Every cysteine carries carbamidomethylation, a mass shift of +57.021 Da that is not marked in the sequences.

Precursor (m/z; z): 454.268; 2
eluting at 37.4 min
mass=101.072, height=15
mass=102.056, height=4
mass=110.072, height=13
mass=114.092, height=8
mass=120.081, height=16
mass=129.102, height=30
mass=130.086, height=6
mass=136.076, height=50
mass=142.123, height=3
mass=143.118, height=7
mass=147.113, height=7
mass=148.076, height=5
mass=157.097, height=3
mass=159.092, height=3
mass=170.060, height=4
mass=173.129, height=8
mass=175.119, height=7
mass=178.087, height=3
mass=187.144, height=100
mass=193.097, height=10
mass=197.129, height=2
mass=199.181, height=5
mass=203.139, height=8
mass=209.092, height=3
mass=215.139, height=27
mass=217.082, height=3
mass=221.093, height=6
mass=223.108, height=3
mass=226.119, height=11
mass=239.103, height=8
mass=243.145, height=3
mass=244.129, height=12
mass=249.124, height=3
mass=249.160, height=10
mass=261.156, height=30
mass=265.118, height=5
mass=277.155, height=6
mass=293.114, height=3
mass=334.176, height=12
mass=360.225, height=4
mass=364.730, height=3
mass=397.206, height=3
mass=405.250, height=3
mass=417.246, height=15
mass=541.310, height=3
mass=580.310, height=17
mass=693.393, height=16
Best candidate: TLIYGVNK
Chance of being right: 0.99
Elemental formula: C42H70N10O12 | Theoretical neutral mass: 906.5175 Da | Share of listed intensity explained: 70% | Cleavages seen: 6 of 7 | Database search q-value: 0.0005 | Species: Equus caballus | Measured neutral mass: 906.521 Da
Fragment ions: 129.102 y1-H2O, 130.086 y1-NH3, 136.076 Y immonium, 147.113 y1, 157.097 internal-GV, 187.144 a2, 193.097 internal-YG-CO, 197.129 b2-H2O, 215.139 b2, 221.093 internal-YG, 243.145 y2-H2O, 244.129 y2-NH3, 249.160 internal-IY-CO, 261.156 y2, 277.155 internal-IY, 334.176 internal-IYG, 360.225 y3, 417.246 y4, 580.310 y5, 693.393 y6

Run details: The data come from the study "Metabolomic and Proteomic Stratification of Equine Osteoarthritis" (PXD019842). The sample is from Equus caballus. Synovial fluid treated with hyaluronidase and filtered; native or ProteoMiner-depleted; trypsin (plus Lys-C for depleted) digestion; nanoLC Q Exactive, 60, 90 or 120 min gradients. Experimental condition: material: synovial fluid; extract: ProteoMiner depleted. The enzyme used for digestion was trypsin. The peptides were measured on Q Exactive.